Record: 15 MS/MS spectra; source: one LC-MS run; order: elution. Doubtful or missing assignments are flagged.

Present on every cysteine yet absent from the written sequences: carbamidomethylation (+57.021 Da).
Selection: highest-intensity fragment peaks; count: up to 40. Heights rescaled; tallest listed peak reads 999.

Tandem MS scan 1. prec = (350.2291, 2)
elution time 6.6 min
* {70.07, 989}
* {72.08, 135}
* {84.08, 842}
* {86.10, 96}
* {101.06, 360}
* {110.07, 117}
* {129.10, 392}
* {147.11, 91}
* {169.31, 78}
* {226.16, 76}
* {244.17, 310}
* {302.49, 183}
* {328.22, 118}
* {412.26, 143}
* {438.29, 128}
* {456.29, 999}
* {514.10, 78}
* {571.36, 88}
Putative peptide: none found

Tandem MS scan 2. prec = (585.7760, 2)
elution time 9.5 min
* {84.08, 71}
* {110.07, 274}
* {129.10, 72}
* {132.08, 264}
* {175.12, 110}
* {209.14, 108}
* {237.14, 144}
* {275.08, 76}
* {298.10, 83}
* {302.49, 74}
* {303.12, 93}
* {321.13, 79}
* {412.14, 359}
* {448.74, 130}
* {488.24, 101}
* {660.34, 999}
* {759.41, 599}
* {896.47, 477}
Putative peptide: NCHVSNLNGR (prob. 90%)
Labelled peaks:
H immonium 110.07
y1 175.12
int HV-CO 209.14
int HV 237.14
b2 275.08
int CH 298.10
b3 412.14
y8++ 448.74
y6 660.34
y7 759.41
y8 896.47

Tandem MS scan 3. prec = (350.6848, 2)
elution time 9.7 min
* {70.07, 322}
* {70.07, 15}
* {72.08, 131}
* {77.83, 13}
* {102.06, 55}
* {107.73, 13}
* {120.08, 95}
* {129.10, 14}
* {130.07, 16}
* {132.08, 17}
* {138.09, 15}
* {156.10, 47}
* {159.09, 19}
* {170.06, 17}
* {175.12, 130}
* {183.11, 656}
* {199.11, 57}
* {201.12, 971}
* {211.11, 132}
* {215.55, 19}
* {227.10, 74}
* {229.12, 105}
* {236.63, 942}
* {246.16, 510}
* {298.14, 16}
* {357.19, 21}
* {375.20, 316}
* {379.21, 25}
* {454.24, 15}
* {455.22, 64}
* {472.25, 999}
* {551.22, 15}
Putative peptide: TPPGNSK (prob. 60%)
Labelled peaks:
P immonium 70.07
y1-H2O 129.10
b2 199.11

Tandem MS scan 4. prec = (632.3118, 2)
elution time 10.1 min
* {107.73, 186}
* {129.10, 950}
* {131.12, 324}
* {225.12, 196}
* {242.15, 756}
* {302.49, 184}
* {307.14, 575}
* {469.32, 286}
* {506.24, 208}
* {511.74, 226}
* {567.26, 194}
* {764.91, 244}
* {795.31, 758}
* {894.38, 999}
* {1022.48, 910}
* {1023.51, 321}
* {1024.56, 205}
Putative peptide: IQKVCEGAACK (prob. 99%)
Labelled peaks:
y1-H2O 129.10
b2-NH3 225.12
b2 242.15
y2 307.14
b4 469.32
y5 506.24
y9++ 511.74
y10-NH3++ 567.26
y7 795.31
y8 894.38
y9 1022.48

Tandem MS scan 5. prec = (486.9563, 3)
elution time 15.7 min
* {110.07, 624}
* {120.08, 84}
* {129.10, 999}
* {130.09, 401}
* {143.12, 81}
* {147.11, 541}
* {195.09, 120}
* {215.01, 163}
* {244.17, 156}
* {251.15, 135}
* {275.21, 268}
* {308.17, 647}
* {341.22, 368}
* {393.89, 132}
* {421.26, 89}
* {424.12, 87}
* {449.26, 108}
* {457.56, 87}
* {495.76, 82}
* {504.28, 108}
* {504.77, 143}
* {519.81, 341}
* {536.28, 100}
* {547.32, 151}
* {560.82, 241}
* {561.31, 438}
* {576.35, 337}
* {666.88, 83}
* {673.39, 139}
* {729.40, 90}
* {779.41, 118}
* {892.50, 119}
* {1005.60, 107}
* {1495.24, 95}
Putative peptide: LGHLLHIRDEKK (prob. 90%)
Labelled peaks:
H immonium 110.07
y1-H2O 129.10
y1-NH3 130.09
a2 143.12
y1 147.11
int GH 195.09
int HL 251.15
y2 275.21
b3 308.17
b4 421.26
y11+++ 449.26
y8++ 519.81
y9++ 576.35
y11++ 673.39

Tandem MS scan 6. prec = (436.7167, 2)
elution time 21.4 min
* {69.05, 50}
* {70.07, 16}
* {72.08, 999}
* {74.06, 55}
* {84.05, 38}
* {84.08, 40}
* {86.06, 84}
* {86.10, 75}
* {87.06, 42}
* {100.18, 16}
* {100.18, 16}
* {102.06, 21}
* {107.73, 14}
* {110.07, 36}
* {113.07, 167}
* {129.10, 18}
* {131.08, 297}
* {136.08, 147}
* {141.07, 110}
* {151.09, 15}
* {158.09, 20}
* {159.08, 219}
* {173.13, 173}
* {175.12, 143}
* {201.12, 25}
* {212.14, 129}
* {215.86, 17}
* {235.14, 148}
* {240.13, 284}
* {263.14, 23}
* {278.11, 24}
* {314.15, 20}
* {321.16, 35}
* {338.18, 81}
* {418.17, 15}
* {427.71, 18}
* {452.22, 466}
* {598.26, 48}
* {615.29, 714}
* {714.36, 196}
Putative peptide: GTVYNYR (prob. 99%)
Labelled peaks:
V immonium 72.08
T immonium 74.06
N immonium 87.06
a2 131.08
Y immonium 136.08
b2-H2O 141.07
y1-NH3 158.09
b2 159.08
int TV-CO 173.13
y1 175.12
int TV 201.12
int VY-CO 235.14
b3-H2O 240.13
int VY 263.14
int YN 278.11
y2-NH3 321.16
y2 338.18
parent-H2O++ 427.71
y3 452.22
y4-NH3 598.26
y4 615.29
y5 714.36

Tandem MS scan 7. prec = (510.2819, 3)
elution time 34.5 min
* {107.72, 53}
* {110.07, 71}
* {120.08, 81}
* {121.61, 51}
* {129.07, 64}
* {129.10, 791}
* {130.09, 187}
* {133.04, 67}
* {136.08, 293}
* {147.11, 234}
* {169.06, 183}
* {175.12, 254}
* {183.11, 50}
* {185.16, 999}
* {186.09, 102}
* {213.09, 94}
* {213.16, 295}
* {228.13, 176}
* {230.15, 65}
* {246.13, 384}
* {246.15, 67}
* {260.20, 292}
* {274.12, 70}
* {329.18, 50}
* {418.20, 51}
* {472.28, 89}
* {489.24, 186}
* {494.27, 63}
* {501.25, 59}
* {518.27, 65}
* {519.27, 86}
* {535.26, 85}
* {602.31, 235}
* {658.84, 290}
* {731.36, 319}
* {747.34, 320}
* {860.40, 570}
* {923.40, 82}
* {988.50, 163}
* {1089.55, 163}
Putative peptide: LVLNTKEELANER (prob. 99%)
Labelled peaks:
y1 175.12
a2 185.16
int AN 186.09
b2 213.16
int LN 228.13
int TK 230.15
int LNT 329.18
y3 418.20
y4 489.24
y5 602.31
y11++ 658.84
y6 731.36
y7 860.40
y8 988.50
y9 1089.55

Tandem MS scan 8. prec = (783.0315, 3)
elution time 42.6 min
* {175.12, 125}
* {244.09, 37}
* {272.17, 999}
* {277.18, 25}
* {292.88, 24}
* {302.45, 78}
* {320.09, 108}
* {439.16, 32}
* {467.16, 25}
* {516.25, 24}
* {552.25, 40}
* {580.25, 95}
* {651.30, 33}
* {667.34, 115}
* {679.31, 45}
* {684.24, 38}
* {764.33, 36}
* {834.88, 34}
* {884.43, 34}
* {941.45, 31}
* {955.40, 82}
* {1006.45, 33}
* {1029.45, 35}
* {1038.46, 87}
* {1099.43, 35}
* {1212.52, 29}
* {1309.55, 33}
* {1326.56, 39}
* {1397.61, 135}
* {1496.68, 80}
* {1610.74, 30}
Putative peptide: GDM[Oxidation]FLVANLGTKEPCHSSDPR (prob. 90%)
Labelled peaks:
y1 175.12
y2 272.17
b3 320.09
a4 439.16
b4 467.16
b5-CH4SO 516.25
a5 552.25
b5 580.25
b6 679.31
int PCHSSD 684.24
y15++ 834.88
y16++ 884.43
y8 955.40
b19-H2O++ 1029.45
b19++ 1038.46

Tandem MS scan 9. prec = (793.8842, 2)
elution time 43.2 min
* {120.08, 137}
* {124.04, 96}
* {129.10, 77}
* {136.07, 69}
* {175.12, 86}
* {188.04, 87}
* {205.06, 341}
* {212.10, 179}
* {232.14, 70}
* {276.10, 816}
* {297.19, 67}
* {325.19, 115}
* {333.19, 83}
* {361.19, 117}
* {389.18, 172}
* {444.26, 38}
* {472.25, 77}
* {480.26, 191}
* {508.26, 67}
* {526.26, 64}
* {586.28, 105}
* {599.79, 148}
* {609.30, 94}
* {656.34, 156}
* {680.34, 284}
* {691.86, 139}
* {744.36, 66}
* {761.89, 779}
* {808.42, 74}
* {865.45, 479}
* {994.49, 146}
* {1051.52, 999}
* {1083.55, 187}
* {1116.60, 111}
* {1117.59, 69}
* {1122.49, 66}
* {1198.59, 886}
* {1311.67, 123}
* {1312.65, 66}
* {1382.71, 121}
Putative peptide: GM[Oxidation]ALFGEGKAEFTGR (prob. 99%)
Labelled peaks:
F immonium 120.08
y1 175.12
b2 205.06
b3-CH4SO 212.10
y2 232.14
b3 276.10
b4-CH4SO 325.19
y3 333.19
a4 361.19
b4 389.18
b5-CH4SO 472.25
y4 480.26
y10++ 526.26
y11++ 599.79
y5 609.30
y12++ 656.34
y6 680.34
y13++ 691.86
parent-CH4SO++ 761.89
y7 808.42
y8 865.45
y9 994.49
y10 1051.52
y11 1198.59
y12 1311.67
y13 1382.71

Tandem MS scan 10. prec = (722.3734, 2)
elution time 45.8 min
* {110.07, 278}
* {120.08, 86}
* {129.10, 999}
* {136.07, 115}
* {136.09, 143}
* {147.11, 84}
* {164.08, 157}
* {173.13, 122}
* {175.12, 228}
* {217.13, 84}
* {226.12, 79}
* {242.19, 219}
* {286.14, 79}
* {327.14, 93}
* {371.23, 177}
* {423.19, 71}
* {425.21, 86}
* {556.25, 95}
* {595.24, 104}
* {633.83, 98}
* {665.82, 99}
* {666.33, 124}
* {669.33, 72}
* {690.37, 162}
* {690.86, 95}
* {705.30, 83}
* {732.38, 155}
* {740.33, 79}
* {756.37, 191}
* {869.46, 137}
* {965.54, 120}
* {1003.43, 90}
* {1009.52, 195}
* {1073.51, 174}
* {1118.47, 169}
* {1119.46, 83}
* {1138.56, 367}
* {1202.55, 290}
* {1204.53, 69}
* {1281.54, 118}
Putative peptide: LKEGM[Oxidation]LSIMSYR (prob. 99%)
Labelled peaks:
Y immonium 136.07
y1 175.12
b2 242.19
b3 371.23
y3 425.21
y4 556.25
y11-CH4SO++ 633.83
y11++ 665.82
y5 669.33
parent-CH4SO++ 690.37
y6 756.37
y7 869.46
y9-CH4SO 1009.52
y9 1073.51
y10-CH4SO 1138.56
y10 1202.55

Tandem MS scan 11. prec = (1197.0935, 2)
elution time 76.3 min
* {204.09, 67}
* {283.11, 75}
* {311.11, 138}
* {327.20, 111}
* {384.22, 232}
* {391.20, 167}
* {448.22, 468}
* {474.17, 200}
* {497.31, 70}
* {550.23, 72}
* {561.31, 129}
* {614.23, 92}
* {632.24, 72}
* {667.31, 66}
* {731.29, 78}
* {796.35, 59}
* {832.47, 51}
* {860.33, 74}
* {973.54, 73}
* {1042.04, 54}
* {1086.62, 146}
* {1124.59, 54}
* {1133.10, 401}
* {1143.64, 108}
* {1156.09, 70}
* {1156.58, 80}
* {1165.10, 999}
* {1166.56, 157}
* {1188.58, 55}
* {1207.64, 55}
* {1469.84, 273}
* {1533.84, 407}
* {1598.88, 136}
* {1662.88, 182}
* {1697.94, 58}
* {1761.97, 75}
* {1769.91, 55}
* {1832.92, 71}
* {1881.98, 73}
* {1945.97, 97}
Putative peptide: M[Oxidation]YYSAVEPTKDIFTGLIGPM[Oxidation]K (prob. 99%)
Labelled peaks:
a2 283.11
b2 311.11
y3-CH4SO 327.20
y4-CH4SO 384.22
y3 391.20
y4 448.22
b3 474.17
y5-CH4SO 497.31
y5 561.31
b5-H2O 614.23
b5 632.24
b6-CH4SO 667.31
b7-CH4SO 796.35
y19++ 1042.04
y11-CH4SO 1143.64
parent-CH4SO++ 1165.10
parent-NH3++ 1188.58
y11 1207.64
y14-CH4SO 1469.84
y14 1533.84
y15-CH4SO 1598.88
y15 1662.88
y16-CH4SO 1697.94
b17 1945.97

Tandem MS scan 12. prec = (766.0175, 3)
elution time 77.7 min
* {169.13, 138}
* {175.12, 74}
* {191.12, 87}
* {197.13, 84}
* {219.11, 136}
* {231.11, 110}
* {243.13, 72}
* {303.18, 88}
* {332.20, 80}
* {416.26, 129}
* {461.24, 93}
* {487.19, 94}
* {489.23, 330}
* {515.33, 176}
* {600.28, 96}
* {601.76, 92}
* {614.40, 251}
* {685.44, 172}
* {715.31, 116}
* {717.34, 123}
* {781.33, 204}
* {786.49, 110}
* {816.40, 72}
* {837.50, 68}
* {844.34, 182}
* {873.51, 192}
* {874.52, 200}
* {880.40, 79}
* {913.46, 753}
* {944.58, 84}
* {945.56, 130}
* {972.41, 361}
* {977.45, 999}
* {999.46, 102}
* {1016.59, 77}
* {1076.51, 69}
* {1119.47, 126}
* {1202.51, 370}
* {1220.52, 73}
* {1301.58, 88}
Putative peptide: DSFHLDEQFTVPVEMM[Oxidation]QAR (prob. 55%); or DSFHLDEQFTVPVEM[Oxidation]MQAR (prob. 45%)
The fragments leave the site open.
Labelled peaks, assuming the first:
int VP-CO 169.13
y1 175.12
int VP 197.13
b4 487.19
y8++ 489.23
b5 600.28
b10-H2O++ 601.76
b6 715.31
y6-CH4SO 717.34
y6 781.33
b7 844.34
y7 880.40
y8-CH4SO 913.46
b8 972.41
y8 977.45
b9 1119.47
b10-H2O 1202.51
b10 1220.52
b11-H2O 1301.58

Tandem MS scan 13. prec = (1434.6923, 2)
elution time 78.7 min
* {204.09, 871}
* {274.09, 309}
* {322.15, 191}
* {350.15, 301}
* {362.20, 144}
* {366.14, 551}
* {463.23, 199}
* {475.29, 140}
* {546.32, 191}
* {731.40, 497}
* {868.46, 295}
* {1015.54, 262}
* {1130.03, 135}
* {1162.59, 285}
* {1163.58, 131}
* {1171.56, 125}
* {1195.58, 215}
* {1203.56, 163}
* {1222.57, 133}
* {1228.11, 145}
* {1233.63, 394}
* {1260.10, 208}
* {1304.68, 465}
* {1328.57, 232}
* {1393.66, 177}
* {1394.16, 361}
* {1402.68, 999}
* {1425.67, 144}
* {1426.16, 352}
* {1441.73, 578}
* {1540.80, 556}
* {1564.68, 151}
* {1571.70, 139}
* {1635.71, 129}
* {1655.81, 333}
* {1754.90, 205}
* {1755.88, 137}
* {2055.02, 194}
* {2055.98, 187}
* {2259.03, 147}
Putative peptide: WYLFGM[Oxidation]GNEVDVHAAFFHGQALTNK (prob. 90%)
Labelled peaks:
a2 322.15
b2 350.15
y3 362.20
b3 463.23
y4 475.29
y5 546.32
y7 731.40
y8 868.46
y9 1015.54
y21++ 1130.03
y10 1162.59
y22++ 1203.56
y23-CH4SO++ 1228.11
y11 1233.63
y23++ 1260.10
y12 1304.68
b11 1328.57
parent-CH4SO++ 1402.68
parent-H2O++ 1425.67
parent-NH3++ 1426.16
y13 1441.73
y14 1540.80
b13 1564.68
b14 1635.71
y15 1655.81
y16 1754.90
y19 2055.02
y21 2259.03

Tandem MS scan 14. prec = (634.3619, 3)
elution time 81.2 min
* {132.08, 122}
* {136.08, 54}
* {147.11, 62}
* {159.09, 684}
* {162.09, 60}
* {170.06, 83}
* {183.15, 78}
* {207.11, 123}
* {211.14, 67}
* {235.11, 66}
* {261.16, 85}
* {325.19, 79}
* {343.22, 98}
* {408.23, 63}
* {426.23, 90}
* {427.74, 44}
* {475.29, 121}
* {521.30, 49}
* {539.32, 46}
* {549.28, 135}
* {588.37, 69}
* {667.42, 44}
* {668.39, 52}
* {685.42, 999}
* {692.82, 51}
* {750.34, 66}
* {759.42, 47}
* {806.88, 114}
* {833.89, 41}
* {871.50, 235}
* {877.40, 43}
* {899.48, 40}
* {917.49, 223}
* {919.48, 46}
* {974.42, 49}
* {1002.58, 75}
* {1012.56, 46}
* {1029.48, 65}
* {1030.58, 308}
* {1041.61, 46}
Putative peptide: KFICPLTGLWPINTLK (prob. 99%)
Labelled peaks:
y1 147.11
W immonium 159.09
int PL-CO 183.15
int PL 211.14
int FI 261.16
int PIN 325.19
y6++ 343.22
int PINT 426.23
y7-NH3++ 427.74
y4 475.29
y9++ 521.30
int PINTL 539.32
b4 549.28
y5 588.37
y6-H2O 667.42
y6 685.42
b6 759.42
y7 871.50
b8-H2O 899.48
b8 917.49
a9 1002.58
b9-H2O 1012.56
b9 1030.58
y9 1041.61

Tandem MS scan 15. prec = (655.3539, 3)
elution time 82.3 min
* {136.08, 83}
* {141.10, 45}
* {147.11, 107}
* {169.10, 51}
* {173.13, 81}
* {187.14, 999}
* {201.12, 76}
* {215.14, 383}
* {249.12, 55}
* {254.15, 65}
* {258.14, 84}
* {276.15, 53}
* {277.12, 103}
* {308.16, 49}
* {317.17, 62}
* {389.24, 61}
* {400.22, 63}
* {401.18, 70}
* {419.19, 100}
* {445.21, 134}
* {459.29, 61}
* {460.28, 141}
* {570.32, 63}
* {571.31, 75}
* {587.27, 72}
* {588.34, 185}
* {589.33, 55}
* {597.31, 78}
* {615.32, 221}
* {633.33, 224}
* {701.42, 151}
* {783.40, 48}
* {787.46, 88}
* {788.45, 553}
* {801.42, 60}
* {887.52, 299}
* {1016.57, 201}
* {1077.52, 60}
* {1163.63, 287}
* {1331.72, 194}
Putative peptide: TILGTM[Oxidation]PAFEVSLQALQK isolated at M+1 (prob. 80%)
Labelled peaks:
int PA-CO 141.10
y1 147.11
int PA 169.10
int SL-CO 173.13
a2 187.14
int SL 201.12
b2 215.14
int FE-CO 249.12
y2-NH3 258.14
int FE 277.12
int SLQA 400.22
int LGTM[Oxidation] 419.19
int PAFE 445.21
y4 459.29
y5-NH3 570.32
b6-H2O 615.32
b6 633.33
b8-H2O 783.40
y7 787.46
b8 801.42
b10 1077.52

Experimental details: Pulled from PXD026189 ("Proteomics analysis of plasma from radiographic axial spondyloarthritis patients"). The sample under study is from Homo sapiens. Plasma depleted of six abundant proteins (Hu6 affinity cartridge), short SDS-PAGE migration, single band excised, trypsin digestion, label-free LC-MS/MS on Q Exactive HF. Digestion of the proteins employed trypsin. What were the spectra measured on? Q Exactive HF.